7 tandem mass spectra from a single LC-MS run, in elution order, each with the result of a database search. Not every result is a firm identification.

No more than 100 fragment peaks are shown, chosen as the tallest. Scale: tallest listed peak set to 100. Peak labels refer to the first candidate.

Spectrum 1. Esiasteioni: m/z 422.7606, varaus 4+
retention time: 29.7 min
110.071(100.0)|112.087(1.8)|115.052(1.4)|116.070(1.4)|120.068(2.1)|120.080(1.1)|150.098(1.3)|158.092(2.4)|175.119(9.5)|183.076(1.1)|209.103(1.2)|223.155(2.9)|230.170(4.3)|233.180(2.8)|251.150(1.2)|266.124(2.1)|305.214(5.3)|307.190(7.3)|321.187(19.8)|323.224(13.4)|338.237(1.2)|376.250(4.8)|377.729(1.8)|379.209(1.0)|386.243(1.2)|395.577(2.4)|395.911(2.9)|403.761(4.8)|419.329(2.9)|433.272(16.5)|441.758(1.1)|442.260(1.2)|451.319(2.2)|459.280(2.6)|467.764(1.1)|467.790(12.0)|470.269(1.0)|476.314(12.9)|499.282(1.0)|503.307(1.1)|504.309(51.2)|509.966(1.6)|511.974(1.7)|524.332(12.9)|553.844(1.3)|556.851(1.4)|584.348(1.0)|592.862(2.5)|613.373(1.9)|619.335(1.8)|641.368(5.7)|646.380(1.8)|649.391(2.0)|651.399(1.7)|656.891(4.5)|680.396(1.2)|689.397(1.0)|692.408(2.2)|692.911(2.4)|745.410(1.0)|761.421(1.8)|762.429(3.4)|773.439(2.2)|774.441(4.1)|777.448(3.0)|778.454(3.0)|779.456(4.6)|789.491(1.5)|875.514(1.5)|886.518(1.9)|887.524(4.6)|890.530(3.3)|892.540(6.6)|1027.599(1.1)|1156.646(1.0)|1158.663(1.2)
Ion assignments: none made
Interpretation: no reliable match

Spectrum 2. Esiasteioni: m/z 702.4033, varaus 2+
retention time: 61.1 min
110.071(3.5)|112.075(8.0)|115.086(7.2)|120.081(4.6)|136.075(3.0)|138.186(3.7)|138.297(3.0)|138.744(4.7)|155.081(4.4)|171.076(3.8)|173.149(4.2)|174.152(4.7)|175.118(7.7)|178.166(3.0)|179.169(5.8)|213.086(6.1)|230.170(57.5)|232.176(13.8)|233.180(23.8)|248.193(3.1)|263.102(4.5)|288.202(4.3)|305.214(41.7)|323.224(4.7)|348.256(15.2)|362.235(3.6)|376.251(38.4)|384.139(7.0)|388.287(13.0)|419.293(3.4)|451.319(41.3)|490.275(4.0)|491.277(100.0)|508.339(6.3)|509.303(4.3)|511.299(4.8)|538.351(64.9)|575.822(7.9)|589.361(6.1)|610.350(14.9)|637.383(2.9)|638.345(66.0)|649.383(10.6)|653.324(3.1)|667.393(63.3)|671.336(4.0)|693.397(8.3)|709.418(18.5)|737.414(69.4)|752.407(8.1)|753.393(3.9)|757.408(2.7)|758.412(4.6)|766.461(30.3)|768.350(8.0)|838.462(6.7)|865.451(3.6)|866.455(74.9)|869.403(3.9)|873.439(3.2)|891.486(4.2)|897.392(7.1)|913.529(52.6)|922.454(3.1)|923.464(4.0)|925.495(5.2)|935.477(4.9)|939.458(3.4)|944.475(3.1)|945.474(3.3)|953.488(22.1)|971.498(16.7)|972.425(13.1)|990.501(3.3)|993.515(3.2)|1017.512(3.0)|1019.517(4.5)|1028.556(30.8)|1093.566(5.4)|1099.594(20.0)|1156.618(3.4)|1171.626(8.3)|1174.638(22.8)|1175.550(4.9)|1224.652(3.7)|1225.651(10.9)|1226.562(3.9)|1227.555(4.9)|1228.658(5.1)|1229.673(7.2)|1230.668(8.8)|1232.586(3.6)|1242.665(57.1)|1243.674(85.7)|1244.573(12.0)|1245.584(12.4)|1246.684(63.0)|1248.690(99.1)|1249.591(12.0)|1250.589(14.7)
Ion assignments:
y1: 451.32
y2: 538.35
y3: 667.39
y4: 766.46
y5: 913.53
y6: 1028.56
b1: 376.25
b2: 491.28
b3: 638.35
b4: 737.41
b5: 866.46
b6: 953.49
y3-H2O: 649.38
b6-H2O: 935.48
a1: 348.26
a3: 610.35
a4: 709.42
a5: 838.46
a6: 925.50
parent-H2O++: 693.40
DF internal: 263.10
immonium F: 120.08
intact tag: 305.21
Interpretation: (tmtpro)-ADFVESK(tmtpro), 99%
PTMs: a TMTpro tag on the N-terminus and a TMTpro tag on K7
Theoretical neutral mass: 1402.7953 Da
Intensity explained: 49%
Bonds covered: 6 of 6
Protein match: Albumin (ALB, P02768)
Order taken from the database: none

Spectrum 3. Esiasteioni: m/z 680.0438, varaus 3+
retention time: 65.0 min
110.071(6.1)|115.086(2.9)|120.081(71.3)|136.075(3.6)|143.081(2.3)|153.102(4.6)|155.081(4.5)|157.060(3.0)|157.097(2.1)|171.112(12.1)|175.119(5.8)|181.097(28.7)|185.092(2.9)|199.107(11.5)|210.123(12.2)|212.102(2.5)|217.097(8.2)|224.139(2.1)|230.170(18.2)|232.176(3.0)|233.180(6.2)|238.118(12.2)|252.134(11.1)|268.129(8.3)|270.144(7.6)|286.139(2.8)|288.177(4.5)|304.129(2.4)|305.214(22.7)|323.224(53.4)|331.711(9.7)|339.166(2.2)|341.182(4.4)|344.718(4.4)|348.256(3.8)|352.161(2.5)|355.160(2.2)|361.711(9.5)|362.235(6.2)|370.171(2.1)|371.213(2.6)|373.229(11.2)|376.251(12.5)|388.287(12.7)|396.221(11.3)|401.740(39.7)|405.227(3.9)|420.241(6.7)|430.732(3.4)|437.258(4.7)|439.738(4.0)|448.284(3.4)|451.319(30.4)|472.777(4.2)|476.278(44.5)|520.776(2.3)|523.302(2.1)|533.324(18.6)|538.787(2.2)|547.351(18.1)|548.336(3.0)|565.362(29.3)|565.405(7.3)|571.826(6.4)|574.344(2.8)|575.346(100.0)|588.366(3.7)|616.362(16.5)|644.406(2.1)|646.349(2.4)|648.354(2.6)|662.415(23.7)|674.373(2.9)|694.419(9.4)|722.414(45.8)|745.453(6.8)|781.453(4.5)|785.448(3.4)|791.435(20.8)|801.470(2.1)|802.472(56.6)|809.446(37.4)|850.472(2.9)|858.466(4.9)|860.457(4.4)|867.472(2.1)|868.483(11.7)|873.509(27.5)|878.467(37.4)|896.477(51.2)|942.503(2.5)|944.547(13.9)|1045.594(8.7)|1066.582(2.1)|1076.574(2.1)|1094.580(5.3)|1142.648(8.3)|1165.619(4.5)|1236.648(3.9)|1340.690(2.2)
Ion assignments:
y1: 451.32
y2: 565.36
y3: 662.42
y3++: 331.71
y4: 745.45
y4++: 373.23
y5: 802.47
y5++: 401.74
y6: 873.51
y6++: 437.26
y7: 944.55
y7++: 472.78
y8: 1045.59
y8++: 523.30
y9: 1142.65
y9++: 571.83
b1: 362.24
b2: 476.28
b3: 575.35
b4: 722.41
b5: 809.45
b6: 896.48
b8: 1094.58
b9: 1165.62
b10: 1236.65
y2-NH3: 548.34
y3-H2O: 644.41
y5-NH3: 785.45
b5-H2O: 791.44
b6-H2O: 878.47
b8-H2O: 1076.57
a2: 448.28
a3: 547.35
a4: 694.42
a5: 781.45
a6: 868.48
a8: 1066.58
parent-NH3+++: 674.37
AA-CO internal: 115.09
AA internal: 143.08
T(-h2o)P-CO internal: 153.10
SP-CO internal: 157.10
PT-CO internal: 171.11
T(-h2o)P internal: 181.10
SP internal: 185.09
PT internal: 199.11
PN internal: 212.10
GT(-h2o)P internal: 238.12
PTA-H2O internal: 252.13
SPT-H2O internal: 268.13
PTA internal: 270.14
SPT internal: 286.14
PTAA internal: 341.18
GT(-h2o)PN internal: 352.16
immonium F: 120.08
intact tag: 305.21
Interpretation: (tmtpro)-GNVFSSPTAAGT(-h2o)PNK(tmtpro), 90%
PTMs: a TMTpro tag on the N-terminus, dehydration on T12 and a TMTpro tag on K15
Theoretical neutral mass: 2037.1140 Da
Intensity explained: 76%
Bonds covered: 14 of 14
Protein match: Caldesmon (CALD1, Q05682)
Order taken from the database: none

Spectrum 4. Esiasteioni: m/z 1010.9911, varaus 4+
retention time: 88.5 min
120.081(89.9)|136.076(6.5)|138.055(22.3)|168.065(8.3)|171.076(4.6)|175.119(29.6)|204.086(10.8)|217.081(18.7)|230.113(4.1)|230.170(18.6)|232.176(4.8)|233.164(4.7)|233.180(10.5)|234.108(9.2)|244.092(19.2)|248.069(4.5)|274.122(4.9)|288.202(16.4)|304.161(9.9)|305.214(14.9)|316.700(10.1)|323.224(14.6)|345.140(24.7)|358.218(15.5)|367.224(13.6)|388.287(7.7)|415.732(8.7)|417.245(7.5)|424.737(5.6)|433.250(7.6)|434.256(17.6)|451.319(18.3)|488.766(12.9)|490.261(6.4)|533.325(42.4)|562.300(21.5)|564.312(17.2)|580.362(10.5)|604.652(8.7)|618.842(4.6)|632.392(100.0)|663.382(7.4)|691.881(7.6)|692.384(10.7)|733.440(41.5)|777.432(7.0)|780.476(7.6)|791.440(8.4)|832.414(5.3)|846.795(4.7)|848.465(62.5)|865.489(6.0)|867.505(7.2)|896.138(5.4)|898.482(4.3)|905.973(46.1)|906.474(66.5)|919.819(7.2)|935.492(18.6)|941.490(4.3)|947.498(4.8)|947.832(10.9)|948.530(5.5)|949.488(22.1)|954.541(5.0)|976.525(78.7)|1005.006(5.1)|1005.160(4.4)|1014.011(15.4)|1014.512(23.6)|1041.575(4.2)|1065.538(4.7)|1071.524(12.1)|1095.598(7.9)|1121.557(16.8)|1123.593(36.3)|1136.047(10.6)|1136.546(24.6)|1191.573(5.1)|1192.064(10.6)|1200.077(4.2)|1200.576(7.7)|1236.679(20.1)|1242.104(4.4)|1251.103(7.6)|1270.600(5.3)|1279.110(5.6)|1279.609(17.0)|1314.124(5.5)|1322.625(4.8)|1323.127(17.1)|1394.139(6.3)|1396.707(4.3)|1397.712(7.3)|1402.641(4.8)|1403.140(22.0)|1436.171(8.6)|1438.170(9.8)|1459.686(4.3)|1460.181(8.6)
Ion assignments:
y1: 175.12
y2: 304.16
y3: 417.25
y4: 564.31
y5: 663.38
y7: 791.44
y8++: 424.74
y9: 935.49
y11: 1121.56
y12++: 777.43
y14++: 905.97
y15++: 949.49
y16++: 1014.01
y17++: 1071.52
y18++: 1136.05
y19++: 1200.08
y21++: 1279.11
y22++: 1322.63
y23++: 1402.64
b1: 434.26
b2: 533.33
b3: 632.39
b4: 733.44
b5: 848.47
b6: 976.53
b7: 1123.59
b8: 1236.68
b9: 1396.71
y8-H2O++: 415.73
y16-H2O++: 1005.01
y21-NH3++: 1270.60
y23-NH3++: 1394.14
a6: 948.53
a7: 1095.60
TD internal: 217.08
TQ internal: 230.11
DQ internal: 244.09
C(cam)S internal: 248.07
LC(cam) internal: 274.12
TDQ internal: 345.14
immonium F: 120.08
intact tag: 305.21
y14++ isotope: 906.47
y16++ isotope: 1014.51
y18++ isotope: 1136.55
y19++ isotope: 1200.58
y21++ isotope: 1279.61
y22++ isotope: 1323.13
b9 isotope: 1397.71
y23++ isotope: 1403.14
Interpretation: (tmtpro)-EVVTDQFLC(cam)SGTQEDESPC(cam)K(tmtpro)GESGGAVFLER picked at isotope +1, 99%
PTMs: a TMTpro tag on the N-terminus, carbamidomethylation on C9, carbamidomethylation on C19 and a TMTpro tag on K20
Theoretical neutral mass: 4038.9436 Da
Intensity explained: 71%
Bonds covered: 26 of 30
Protein match: Complement C2 (C2, P06681)
Order taken from the database: G11-T12, P18-C19, G21-E22, G25-A26

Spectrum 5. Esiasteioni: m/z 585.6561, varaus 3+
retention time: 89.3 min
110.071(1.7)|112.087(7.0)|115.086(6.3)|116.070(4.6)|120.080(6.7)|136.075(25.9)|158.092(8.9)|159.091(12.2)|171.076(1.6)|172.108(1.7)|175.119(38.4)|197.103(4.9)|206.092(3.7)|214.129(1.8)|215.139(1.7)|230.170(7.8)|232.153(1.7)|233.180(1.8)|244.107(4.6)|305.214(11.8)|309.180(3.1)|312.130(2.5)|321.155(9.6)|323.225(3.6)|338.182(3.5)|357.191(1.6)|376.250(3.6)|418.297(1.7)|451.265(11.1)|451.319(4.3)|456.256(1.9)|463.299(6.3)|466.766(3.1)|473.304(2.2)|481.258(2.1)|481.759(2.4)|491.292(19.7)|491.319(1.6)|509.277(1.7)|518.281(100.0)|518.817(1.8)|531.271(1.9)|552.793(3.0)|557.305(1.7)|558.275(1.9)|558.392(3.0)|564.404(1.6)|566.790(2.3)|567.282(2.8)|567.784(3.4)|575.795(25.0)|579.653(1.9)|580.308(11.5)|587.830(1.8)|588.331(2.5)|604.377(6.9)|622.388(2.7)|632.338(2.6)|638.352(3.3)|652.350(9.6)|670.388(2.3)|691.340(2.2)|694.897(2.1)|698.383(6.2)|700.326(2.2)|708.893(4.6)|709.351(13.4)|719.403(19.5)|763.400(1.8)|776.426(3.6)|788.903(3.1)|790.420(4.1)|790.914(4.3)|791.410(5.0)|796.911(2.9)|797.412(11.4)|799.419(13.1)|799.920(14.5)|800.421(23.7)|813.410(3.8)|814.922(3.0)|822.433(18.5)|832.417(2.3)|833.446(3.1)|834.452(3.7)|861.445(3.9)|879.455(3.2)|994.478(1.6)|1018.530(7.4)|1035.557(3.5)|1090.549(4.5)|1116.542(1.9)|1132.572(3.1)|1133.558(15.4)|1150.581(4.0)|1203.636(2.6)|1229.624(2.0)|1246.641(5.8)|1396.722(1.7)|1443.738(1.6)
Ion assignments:
y1: 175.12
y2: 338.18
y3: 451.27
y4: 580.31
y5: 709.35
y6: 822.43
y8: 1035.56
y8++: 518.28
y9: 1150.58
y9++: 575.80
y10++: 632.34
b1: 491.29
b2: 604.38
b3: 719.40
b4: 776.43
b5++: 466.77
b7++: 587.83
b8++: 652.35
b9++: 708.89
b10++: 790.42
y1-NH3: 158.09
y2-NH3: 321.16
y5-H2O: 691.34
y7-NH3++: 481.26
y8-NH3: 1018.53
y8-H2O++: 509.28
y9-H2O: 1132.57
y9-NH3: 1133.56
y9-H2O++: 566.79
y9-NH3++: 567.28
y10-NH3: 1246.64
a1: 463.30
GR internal: 214.13
GRLE internal: 456.26
immonium R-NH3: 112.09
immonium Y: 136.08
immonium W: 159.09
intact tag: 305.21
y7-NH3++ isotope: 481.76
y9-NH3++ isotope: 567.78
b7++ isotope: 588.33
Interpretation: (tmtpro)-WIDGRLEELYR picked at isotope +1, 99%
PTMs: a TMTpro tag on the N-terminus
Theoretical neutral mass: 1752.9484 Da
Intensity explained: 66%
Bonds covered: 10 of 10
Protein match: Protein phosphatase 1 regulatory subunit 14A (PPP1R14A, Q96A00)
Order taken from the database: none

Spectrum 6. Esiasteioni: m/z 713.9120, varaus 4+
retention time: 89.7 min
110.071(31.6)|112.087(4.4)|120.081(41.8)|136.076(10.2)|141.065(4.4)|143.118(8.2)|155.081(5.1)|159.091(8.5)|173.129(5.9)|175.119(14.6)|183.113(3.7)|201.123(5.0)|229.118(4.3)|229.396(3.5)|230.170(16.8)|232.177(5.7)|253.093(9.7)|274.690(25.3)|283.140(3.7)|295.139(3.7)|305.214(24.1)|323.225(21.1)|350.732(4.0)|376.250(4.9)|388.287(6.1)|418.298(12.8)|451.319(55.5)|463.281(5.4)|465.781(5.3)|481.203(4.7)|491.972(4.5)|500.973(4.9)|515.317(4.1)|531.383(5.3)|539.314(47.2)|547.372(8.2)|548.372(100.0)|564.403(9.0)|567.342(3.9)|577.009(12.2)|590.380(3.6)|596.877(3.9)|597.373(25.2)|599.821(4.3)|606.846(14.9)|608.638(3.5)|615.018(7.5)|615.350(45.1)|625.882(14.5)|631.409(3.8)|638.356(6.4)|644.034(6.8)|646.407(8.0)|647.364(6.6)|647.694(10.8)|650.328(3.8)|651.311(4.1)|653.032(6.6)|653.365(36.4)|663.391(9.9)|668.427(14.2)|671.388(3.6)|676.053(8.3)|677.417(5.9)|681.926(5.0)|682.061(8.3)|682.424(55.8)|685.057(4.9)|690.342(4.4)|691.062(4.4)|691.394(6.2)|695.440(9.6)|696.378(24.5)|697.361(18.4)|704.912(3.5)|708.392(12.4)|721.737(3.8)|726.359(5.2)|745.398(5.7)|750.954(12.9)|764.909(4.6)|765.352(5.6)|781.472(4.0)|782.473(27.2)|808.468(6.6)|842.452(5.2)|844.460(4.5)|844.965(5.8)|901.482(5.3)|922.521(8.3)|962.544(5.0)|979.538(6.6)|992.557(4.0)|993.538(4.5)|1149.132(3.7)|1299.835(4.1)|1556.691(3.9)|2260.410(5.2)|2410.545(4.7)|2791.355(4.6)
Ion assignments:
y1: 451.32
y2: 548.37
y2++: 274.69
y3: 695.44
y4: 782.47
y10++: 745.40
b1: 418.30
b2: 531.38
b3: 646.41
b5++: 597.37
b6++: 625.88
b7++: 682.42
b8++: 750.95
b8+++: 500.97
b9++: 808.47
b9+++: 539.31
b10+++: 577.01
b11++: 922.52
b11+++: 615.35
b12++: 979.54
b12+++: 653.37
b13+++: 691.06
IS-CO internal: 173.13
IS-H2O internal: 183.11
IS internal: 201.12
ID internal: 229.12
HD internal: 253.09
HDLD internal: 481.20
immonium H: 110.07
immonium F: 120.08
intact tag: 305.21
b13+++ isotope: 691.39
Interpretation: (tmtpro)-IIDK(tmtpro)N(deam)GIHDLDNISFPK(tmtpro), 99%
PTMs: a TMTpro tag on the N-terminus, a TMTpro tag on K4, deamidation on N5 and a TMTpro tag on K17
Theoretical neutral mass: 2851.6265 Da
Intensity explained: 59%
Bonds covered: 15 of 16
Protein match: Proteasome subunit beta type-2 (PSMB2, P49721)
Order taken from the database: K4-N5

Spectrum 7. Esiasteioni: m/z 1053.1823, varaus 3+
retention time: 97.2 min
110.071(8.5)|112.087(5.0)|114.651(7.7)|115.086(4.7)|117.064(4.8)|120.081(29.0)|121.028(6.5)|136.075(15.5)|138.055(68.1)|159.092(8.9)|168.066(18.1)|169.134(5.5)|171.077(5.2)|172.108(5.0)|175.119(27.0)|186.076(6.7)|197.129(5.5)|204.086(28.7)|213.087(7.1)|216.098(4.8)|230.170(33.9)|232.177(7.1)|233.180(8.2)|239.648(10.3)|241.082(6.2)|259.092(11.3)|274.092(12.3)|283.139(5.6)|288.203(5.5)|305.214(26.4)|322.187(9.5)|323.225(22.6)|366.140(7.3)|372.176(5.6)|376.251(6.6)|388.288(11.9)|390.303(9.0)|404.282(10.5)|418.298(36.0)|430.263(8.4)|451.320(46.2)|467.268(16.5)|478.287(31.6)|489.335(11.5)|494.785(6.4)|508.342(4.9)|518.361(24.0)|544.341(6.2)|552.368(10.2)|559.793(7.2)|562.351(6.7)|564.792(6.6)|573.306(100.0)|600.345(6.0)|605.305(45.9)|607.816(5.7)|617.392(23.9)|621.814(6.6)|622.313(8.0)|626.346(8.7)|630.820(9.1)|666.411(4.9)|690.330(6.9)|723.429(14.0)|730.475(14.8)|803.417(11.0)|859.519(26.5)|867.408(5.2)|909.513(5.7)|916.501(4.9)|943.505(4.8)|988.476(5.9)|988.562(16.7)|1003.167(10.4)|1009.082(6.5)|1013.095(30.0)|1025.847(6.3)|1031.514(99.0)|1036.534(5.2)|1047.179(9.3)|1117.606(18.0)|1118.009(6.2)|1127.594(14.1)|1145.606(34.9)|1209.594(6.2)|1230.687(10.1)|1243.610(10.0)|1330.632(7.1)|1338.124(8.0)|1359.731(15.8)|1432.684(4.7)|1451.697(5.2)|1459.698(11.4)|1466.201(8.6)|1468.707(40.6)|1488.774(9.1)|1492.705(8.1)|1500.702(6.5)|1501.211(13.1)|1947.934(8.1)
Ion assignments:
y1: 175.12
y2: 322.19
y3: 478.29
y3++: 239.65
y7++: 467.27
y9: 1209.59
y9++: 605.31
b1: 418.30
b2: 489.34
b3: 617.39
b4: 730.48
b5: 859.52
b6: 988.56
b7: 1117.61
b8: 1230.69
b9: 1359.73
b10: 1488.77
b14: 1947.93
y5-NH3: 690.33
y6-NH3: 803.42
y7-NH3: 916.50
y9-CH4SO: 1145.61
y9-CH4SO++: 573.31
a1: 390.30
parent-CH4SO+++: 1031.51
parent-NH3+++: 1047.18
LEE internal: 372.18
immonium R-NH3: 112.09
immonium F: 120.08
intact tag: 305.21
Interpretation: (tmtpro)-IAQLEEELEEEQSN(deam)M(ox)ELLNDRFR picked at isotope +1, 90%
PTMs: a TMTpro tag on the N-terminus, deamidation on N14 and oxidation on M15
Theoretical neutral mass: 3155.5253 Da
Intensity explained: 47%
Bonds covered: 15 of 22
Protein match: Myosin-10 (MYH10, P35580)
Order taken from the database: E11-N14, M15-E16, L17-D20

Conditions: Organism(s): Homo sapiens. The digesting enzyme was trypsin. Note that the data were acquired on Orbitrap Exploris 480 with HCD fragmentation.